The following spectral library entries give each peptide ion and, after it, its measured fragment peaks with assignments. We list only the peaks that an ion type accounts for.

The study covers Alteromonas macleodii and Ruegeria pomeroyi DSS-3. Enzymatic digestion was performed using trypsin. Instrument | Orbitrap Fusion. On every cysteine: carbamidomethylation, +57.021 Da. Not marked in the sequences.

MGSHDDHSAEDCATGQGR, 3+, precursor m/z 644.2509
232.1414,9 "y2"|253.0924,9 "internal HD"|360.1969,8 "y3"|390.6399,46 "b7(2+)"|417.2206,61 "y4"|425.1520,21 "b8-H2O(2+)"|434.1565,40 "b8(2+)"|460.6690,11 "b9-H2O(2+)"|
469.6743,22 "b9(2+)"|518.2700,100 "y5"|528.1830,8 "b5"|534.1955,35 "b10(2+)"|582.7062,11 "b11-H2O(2+)"|589.3072,75 "y6"|591.7101,25 "b11(2+)"|592.2098,27 "b11(2+) M+1"|
638.2501,8 "precursor-H2O(3+)"|638.5884,11 "precursor-H2O(3+) M+1"|671.7245,10 "b12(2+)"|749.3390,60 "y7"|780.2761,9 "b7"|864.3643,50 "y8"|900.3558,10 "y17(2+)"|900.8563,17 "y17(2+) M+1"|
975.3988,9 "y9-H2O"|993.4012,36 "y9"|1064.4448,26 "y10"|1151.4778,9 "y11"
Chance of being right: 0.99

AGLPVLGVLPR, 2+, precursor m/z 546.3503
169.1333,66 "internal PV-CO"|171.1123,2 "internal GL"|175.1187,10 "y1"|183.1491,3 "internal LP-CO"|185.1642,4 "internal VL-CO"|197.1282,50 "internal PV"|211.1440,3 "internal LP"|213.1594,2 "internal VL"|
214.1545,4 "a3"|242.1493,7 "b3"|255.1446,14 "y2-NH3"|268.1649,2 "internal GLP"|270.1806,4 "internal VLG"|272.1711,12 "y2"|310.2119,11 "internal LPV"|339.2015,2 "b4"|
367.2334,6 "internal GLPV"|368.2290,4 "y3-NH3"|385.2561,11 "y3"|425.7784,21 "y8(2+)"|466.3024,5 "internal PVLGV"|484.3244,8 "y4"|541.3451,73 "y5"|579.3846,3 "internal PVLGVL"|
654.4283,100 "y6"|753.4974,26 "y7"|850.5489,62 "y8"
Chance of being right: 0.99

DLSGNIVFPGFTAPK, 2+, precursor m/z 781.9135
201.1232,65 "a2"|226.1545,7 "y2-H2O"|229.1181,32 "b2"|244.1653,33 "y2"|259.1035,37 "internal SGN"|285.1555,8 "internal GNI"|298.1392,7 "b3-H2O"|302.1496,13 "internal FPG"|
315.2025,17 "y3"|316.1499,11 "b3"|355.1603,12 "b4-H2O"|372.1873,18 "internal LSGN"|403.1968,8 "internal PGFT"|416.2500,14 "y4"|469.2035,8 "b5-H2O"|470.1881,28 "b5-NH3"|
474.2343,26 "internal PGFTA"|487.2144,20 "b5"|583.2728,11 "b6-NH3"|600.2987,22 "b6"|717.3922,100 "y7"|864.4603,75 "y8"|963.5290,75 "y9"|1076.6134,16 "y10"|
1247.6797,9 "y12"
Chance of being right: 0.99